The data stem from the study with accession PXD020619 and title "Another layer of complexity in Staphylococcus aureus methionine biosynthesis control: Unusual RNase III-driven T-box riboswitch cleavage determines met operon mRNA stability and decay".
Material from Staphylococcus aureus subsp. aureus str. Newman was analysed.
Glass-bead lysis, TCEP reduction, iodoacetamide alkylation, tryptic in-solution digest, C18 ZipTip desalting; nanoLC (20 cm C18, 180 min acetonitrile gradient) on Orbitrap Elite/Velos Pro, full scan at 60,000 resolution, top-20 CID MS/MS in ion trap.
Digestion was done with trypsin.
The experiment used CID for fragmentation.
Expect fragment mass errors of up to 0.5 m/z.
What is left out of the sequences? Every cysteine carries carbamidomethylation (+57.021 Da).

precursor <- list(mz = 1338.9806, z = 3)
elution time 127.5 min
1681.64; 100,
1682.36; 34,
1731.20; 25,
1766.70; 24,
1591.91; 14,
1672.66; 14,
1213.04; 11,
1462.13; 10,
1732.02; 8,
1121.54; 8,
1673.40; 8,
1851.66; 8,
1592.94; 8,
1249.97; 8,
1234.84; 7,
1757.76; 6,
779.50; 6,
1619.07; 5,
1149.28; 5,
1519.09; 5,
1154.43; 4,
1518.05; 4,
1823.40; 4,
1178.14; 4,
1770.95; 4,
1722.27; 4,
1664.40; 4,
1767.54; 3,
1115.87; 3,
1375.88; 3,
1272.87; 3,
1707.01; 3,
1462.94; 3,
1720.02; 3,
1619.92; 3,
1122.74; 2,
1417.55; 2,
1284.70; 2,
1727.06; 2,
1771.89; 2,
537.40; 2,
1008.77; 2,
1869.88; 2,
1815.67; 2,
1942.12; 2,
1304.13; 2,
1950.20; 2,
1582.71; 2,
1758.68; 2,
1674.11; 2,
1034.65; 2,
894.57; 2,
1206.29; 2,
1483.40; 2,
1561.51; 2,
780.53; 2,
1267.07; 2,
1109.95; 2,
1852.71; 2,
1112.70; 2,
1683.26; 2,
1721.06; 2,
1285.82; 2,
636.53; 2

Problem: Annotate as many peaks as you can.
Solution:
* 537.40 = b6-H2O
* 779.50 = y6
* 780.53 = y6 isotope
* 894.57 = y7
* 1008.77 = y8
* 1154.43 = y30^3
* 1178.14 = y31^3
* 1213.04 = b23^2
* 1234.84 = y33^3
* 1249.97 = y21^2
* 1375.88 = y23^2
* 1462.13 = y25^2
* 1518.05 = b15
* 1591.91 = y13
* 1592.94 = y13 isotope
* 1619.07 = b30^2
* 1672.66 = y29-H2O^2
* 1681.64 = y29^2
* 1707.01 = y14
* 1720.02 = b17
* 1721.06 = b17 isotope
* 1727.06 = b32^2
* 1731.20 = y30^2
* 1766.70 = y31^2
* 1851.66 = y33^2

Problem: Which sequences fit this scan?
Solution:
- SLLGIAVPTQIATHDSDFAKNEDGSYYLNDSEFQLR | confident, 99%

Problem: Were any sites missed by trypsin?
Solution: 1, after K20.

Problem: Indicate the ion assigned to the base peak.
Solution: m/z 1681.64: y29^2, the last 29 residues (PTQIATHDSDFAKNEDGSYYLNDSEFQLR), charge 2+.

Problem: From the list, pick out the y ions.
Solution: y6, y7, y8, y13, y14, y21, y23, y25, y29, y30, y31 and y33.

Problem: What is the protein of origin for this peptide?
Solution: FMN-dependent NADPH-azoreductase (azo1, Q50H63), residues 132 to 167 (other genes whose proteins hold it: 1).